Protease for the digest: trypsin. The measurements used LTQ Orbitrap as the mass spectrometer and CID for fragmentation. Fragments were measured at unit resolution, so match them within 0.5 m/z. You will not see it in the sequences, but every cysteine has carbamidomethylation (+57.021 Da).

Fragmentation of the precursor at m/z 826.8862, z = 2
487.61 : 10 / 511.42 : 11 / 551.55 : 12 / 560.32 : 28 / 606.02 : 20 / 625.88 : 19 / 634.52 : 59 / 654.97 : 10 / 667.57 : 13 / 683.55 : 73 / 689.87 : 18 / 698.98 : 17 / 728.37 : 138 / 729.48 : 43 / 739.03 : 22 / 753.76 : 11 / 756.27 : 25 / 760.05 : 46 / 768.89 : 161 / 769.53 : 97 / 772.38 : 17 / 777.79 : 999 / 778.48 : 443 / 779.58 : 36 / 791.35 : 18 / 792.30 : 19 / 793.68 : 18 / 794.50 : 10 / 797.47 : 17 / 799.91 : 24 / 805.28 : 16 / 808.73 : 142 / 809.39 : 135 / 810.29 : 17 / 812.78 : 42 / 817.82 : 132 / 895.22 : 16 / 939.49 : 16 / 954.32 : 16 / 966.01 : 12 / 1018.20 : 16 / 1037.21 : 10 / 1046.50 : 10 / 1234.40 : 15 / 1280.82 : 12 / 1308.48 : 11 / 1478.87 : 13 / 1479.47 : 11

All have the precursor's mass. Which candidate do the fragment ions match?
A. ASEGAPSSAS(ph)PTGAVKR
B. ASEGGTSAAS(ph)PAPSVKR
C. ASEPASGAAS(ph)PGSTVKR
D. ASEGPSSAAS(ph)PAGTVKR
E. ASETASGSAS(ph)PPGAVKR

Answer: D
b and y ions matched to peaks: 8 for A, 6 for B, 4 for C, 11 for D and 3 for E.

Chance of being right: 0.98
Peak assignments: y5 (560.32) | y7 +PA (728.37) | y14++ (683.55) | y8-H3PO4 (797.47) | y10-H3PO4 (939.49) | y14-H3PO4++ (634.52) | y15-H2O++ (739.03) | parent-H3PO4++ (777.79) | parent-H2O++ (817.82) | y7 isotope (729.48)